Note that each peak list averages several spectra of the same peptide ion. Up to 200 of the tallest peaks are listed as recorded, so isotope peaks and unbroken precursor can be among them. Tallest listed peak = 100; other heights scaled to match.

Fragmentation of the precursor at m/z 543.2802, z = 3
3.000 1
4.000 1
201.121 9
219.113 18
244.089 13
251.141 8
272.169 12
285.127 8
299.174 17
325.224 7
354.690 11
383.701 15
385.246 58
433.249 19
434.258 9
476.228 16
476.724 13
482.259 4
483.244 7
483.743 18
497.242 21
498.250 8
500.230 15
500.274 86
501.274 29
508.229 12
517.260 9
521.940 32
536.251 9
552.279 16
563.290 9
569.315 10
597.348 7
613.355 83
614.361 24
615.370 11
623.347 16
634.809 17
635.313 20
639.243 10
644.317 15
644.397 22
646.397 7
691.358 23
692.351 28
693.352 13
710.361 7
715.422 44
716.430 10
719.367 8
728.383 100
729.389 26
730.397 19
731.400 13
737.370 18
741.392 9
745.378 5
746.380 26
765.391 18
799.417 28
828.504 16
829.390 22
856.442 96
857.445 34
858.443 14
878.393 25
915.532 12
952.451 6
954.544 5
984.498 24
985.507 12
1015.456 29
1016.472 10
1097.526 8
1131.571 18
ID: M(+15.99)VLHFQGADLDLPR (prob. 99%)
Modifications: oxidation on M1; Formula: C72H114N20O21S; Theoretical neutral mass: 1626.8188 Da
Annotated peaks: 272.169: y2, 385.246: y3, 500.274: y4, 613.355: y5, 728.383: y6, 799.417: y7, 856.442: y8, 984.498: y9, 1131.571: y10, 634.809: y11++, 691.358: y12++, 497.242: b4, 644.317: b5, 829.390: b7, 1015.456: b9, 508.229: b9++, 482.259: y4-H2O, 483.244: y4-NH3, 710.361: y6-H2O, 483.743: y9-H2O++, 433.249: b4-CH4SO, 765.391: b7-CH4SO, 219.113: a2, 521.940: prec-CH4SO+++, 244.089: internal GAD, 285.127: internal HF, 434.258: b4-CH4SO iso1, 498.250: b4 iso1, 501.274: y4 iso1, 614.361: y5 iso1, 615.370: y5 iso2, 635.313: y11++ iso1, 729.389: y6 iso1, 730.397: y6 iso2, 731.400: y6 iso3, 857.445: y8 iso1, 858.443: y8 iso2, 985.507: y9 iso1, 1016.472: b9 iso1

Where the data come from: The sample is from Zea mays. The method of fragmentation was CID.